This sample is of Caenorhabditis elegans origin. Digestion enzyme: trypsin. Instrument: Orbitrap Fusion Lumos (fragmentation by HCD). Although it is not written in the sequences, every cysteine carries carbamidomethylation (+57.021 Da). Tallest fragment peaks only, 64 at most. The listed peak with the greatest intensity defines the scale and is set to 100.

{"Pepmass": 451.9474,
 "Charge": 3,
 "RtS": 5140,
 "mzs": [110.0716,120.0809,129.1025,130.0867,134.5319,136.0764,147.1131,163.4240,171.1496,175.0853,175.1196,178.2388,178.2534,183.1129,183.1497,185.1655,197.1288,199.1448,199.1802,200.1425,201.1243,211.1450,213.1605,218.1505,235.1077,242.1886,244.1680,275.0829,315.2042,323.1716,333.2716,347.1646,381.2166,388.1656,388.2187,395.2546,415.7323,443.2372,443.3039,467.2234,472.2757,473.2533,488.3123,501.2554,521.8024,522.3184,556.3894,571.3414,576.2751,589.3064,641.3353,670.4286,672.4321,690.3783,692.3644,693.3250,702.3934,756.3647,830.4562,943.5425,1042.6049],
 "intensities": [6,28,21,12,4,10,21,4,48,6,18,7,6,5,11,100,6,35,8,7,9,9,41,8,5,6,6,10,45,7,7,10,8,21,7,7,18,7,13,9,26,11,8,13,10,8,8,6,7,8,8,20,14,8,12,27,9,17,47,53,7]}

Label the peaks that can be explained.
m/z 129.1025: y1-H2O
m/z 130.0867: y1-NH3
m/z 147.1131: y1
m/z 171.1496: int VV-CO
m/z 185.1655: a2
m/z 199.1448: int VV
m/z 201.1243: y2-NH3
m/z 213.1605: b2
m/z 218.1505: y2
m/z 242.1886: int LK
m/z 275.0829: int CN
m/z 315.2042: y3
m/z 388.1656: int LCN
m/z 415.7323: y7^2
m/z 443.3039: y4
m/z 472.2757: y8^2
m/z 521.8024: y9^2
m/z 556.3894: y5
m/z 571.3414: y10^2
m/z 670.4286: y6
m/z 830.4562: y7
m/z 943.5425: y8
m/z 1042.6049: y9

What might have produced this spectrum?
LVVVLCNLKPAK
Probability: 0.99

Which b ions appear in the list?
b2.

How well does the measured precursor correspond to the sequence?
The theoretical value, m/z 451.9477, yields a relative error of -0.7 ppm.